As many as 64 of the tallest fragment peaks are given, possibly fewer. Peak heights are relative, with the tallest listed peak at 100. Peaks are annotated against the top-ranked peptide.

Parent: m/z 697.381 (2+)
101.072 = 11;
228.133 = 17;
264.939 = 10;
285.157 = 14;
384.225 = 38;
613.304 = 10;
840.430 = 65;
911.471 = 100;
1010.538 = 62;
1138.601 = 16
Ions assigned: 101.072 immonium Q | 228.133 internal-VQ | 285.157 internal-GVQ | 384.225 b4 | 613.304 y5 | 840.430 y8 | 911.471 y9 | 1010.538 y10 | 1138.601 y11
Suggested sequence: VGVQVAGAVETAHR
Reliability: fairly high, 90%
PTMs: none
Bond coverage: 5 of 13
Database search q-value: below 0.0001
Measured neutral mass: 1392.747 Da
Order not shown by the fragments: V1-V3, G7-V9, E10-R14

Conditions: Organism(s): Microbacterium sp. Sample conditions: strain: HG3. Digestion was done with trypsin. What were the spectra measured on? Q Exactive HF.